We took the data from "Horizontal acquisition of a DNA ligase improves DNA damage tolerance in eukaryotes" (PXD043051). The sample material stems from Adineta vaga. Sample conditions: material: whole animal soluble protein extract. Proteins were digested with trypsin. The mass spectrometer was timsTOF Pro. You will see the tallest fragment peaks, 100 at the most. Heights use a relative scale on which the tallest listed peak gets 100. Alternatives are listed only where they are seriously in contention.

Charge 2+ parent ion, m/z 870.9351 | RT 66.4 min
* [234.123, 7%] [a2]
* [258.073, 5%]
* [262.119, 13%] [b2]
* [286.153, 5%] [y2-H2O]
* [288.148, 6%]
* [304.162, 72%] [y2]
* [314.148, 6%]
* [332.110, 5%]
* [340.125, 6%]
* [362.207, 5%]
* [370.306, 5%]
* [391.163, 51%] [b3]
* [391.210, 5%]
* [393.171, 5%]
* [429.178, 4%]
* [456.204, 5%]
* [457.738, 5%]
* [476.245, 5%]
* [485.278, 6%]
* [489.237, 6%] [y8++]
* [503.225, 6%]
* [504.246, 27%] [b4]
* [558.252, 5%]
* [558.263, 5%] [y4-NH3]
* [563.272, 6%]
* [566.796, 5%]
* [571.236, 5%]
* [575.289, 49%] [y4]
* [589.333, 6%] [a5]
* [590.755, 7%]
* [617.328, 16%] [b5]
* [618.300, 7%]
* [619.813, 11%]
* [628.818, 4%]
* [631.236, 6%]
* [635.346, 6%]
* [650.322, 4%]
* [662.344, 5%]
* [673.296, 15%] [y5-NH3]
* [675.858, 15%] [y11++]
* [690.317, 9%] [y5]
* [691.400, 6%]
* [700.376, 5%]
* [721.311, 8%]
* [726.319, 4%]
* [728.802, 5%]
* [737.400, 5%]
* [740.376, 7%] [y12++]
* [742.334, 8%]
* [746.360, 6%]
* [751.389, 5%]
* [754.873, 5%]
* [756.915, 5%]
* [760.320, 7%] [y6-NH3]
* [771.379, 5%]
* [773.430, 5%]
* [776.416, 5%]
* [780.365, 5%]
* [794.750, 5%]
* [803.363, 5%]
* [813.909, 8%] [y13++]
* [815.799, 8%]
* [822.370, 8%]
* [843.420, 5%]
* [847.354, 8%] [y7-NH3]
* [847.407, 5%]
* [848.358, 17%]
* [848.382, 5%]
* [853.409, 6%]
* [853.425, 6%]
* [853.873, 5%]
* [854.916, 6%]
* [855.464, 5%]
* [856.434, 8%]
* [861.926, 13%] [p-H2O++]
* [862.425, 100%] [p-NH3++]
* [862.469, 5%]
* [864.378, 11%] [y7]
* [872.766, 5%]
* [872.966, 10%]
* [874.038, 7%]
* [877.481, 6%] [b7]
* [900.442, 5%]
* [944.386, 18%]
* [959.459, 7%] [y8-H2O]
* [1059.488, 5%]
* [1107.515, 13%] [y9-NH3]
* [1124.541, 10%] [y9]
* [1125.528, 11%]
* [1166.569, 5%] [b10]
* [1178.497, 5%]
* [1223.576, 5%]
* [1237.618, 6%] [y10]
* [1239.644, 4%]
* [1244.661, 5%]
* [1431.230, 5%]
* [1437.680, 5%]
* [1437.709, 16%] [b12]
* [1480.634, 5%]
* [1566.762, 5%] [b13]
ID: NFEIIFISSDRDER (very strong, 99%)
Modified residues: none | Mass error: +4.5 ppm | Explained intensity: 55% | Order not fixed by the main ion series: R11-D12